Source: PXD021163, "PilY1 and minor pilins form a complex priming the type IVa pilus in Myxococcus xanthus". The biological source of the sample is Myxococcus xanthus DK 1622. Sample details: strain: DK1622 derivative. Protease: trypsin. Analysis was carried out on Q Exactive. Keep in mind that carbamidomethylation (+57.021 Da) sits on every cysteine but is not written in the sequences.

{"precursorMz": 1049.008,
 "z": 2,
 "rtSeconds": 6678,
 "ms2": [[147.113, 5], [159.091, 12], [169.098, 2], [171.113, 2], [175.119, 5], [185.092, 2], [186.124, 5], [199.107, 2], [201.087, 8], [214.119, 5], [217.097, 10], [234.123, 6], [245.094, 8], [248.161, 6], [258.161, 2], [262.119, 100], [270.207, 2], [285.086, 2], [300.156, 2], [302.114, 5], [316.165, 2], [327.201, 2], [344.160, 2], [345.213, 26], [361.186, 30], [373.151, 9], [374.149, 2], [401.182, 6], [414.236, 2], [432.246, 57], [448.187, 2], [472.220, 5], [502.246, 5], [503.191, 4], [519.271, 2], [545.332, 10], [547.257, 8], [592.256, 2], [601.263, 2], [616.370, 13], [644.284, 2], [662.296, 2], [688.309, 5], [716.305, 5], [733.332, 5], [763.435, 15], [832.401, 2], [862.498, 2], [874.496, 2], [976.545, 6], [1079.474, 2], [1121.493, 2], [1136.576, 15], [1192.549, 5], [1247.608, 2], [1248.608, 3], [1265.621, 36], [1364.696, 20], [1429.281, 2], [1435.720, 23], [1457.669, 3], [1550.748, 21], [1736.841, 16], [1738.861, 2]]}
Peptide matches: {"FNVWDAVECNVFAISPTK": 0.99}
Explained intensity: 87% | Bonds covered: 16 of 17 | From protein: Uncharacterized protein (MXAN_0910, Q1DDV2) | Protein positions: 434-451 | Taxon: Myxococcus xanthus | Neutral mass: 2096.001 Da | Order not fixed by the main ion series: F1-N2
Peak annotations:
y(1)	147.11
imm W	159.09
internal-AV	171.11
internal-SP	185.09
internal-NV-CO	186.12
internal-PT	199.11
internal-NV	214.12
a(2)	234.12
b(2)-NH3	245.09
y(2)	248.16
b(2)	262.12
internal-AVE	300.16
internal-WD	302.11
y(3)-H2O	327.20
b(3)-NH3	344.16
y(3)	345.21
b(3)	361.19
internal-WDA	373.15
internal-CNV	374.15
internal-VWD	401.18
y(4)-H2O	414.24
y(4)	432.25
internal-VWDA	472.22
internal-VECN	503.19
y(5)	545.33
y(6)	616.37
b(5)-H2O	644.28
b(5)	662.30
b(6)-NH3	716.31
b(6)	733.33
y(7)	763.44
b(7)	832.40
y(8)	862.50
y(9)	976.55
y(10)	1136.58
y(11)-H2O	1247.61
y(11)-NH3	1248.61
y(11)	1265.62
y(12)	1364.70
y(13)	1435.72
y(14)	1550.75
y(15)	1736.84